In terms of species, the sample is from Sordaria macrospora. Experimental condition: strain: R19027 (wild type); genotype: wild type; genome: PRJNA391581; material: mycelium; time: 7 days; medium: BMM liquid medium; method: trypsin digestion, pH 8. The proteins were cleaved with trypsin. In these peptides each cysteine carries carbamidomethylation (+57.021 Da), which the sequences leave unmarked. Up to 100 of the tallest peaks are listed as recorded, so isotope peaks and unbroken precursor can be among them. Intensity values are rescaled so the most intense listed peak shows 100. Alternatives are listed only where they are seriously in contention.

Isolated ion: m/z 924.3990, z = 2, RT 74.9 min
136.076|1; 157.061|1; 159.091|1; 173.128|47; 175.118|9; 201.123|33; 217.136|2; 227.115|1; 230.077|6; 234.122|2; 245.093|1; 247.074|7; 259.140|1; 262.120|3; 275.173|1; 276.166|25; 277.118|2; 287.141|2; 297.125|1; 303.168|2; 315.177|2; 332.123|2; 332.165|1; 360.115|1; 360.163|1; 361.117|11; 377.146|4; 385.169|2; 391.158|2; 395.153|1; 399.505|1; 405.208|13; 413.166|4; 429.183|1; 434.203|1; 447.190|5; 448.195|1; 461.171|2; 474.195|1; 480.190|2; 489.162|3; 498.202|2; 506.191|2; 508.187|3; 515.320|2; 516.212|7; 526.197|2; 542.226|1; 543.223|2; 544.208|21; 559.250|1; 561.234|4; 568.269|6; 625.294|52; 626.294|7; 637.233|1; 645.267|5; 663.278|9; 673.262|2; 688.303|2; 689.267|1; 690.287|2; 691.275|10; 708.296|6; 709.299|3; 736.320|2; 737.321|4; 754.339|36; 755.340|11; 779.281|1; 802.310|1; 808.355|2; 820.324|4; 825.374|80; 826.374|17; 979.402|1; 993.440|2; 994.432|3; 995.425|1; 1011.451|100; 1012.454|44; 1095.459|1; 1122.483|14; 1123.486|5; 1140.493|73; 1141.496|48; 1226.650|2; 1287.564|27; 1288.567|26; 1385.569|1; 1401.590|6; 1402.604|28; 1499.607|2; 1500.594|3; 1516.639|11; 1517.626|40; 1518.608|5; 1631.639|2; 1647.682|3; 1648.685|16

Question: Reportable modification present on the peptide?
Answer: No, none to report.

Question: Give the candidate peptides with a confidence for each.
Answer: SLMDNFEWAEGYETR (0.99)

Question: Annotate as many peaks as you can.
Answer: [(175.118, "y(1)"), (276.166, "y(2)"), (405.208, "y(3)"), (568.269, "y(4)"), (625.294, "y(5)"), (754.339, "y(6)"), (825.374, "y(7)"), (1011.451, "y(8)"), (1140.493, "y(9)"), (1287.564, "y(10)"), (1401.590, "y(11)"), (1516.639, "y(12)"), (1647.682, "y(13)"), (201.123, "b(2)"), (332.165, "b(3)"), (447.190, "b(4)"), (561.234, "b(5)"), (708.296, "b(6)"), (259.140, "y(2)-NH3"), (736.320, "y(6)-H2O"), (993.440, "y(8)-H2O"), (994.432, "y(8)-NH3"), (1122.483, "y(9)-H2O"), (1499.607, "y(12)-NH3"), (429.183, "b(4)-H2O"), (543.223, "b(5)-H2O"), (544.208, "b(5)-NH3"), (690.287, "b(6)-H2O"), (691.275, "b(6)-NH3"), (820.324, "b(7)-NH3"), (173.128, "a(2)"), (230.077, "int(DN)"), (234.122, "int(NF-CO)"), (247.074, "int(MD)"), (262.120, "int(NF)"), (277.118, "int(FE)"), (361.117, "int(MDN)"), (377.146, "int(DNF)"), (391.158, "int(NFE)"), (506.191, "int(DNFE)"), (508.187, "int(MDNF)"), (516.212, "int(EWAE)"), (136.076, "immonium Y"), (159.091, "immonium W"), (448.195, "b(4)+i"), (626.294, "y(5)+i"), (709.299, "b(6)+i"), (755.340, "y(6)+i"), (826.374, "y(7)+i"), (1012.454, "y(8)+i"), (1123.486, "y(9)-H2O+i"), (1141.496, "y(9)+i"), (1288.567, "y(10)+i")]

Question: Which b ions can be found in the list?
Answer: b2, b3, b4, b5 and b6.

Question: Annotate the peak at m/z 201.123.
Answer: m/z 201.123 is assigned as b(2), that is, the first 2 residues (SL), charge 1+.

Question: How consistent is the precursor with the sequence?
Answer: m/z (calc) = 924.3989; error = +0.1 ppm.

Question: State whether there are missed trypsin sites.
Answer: Count: 0.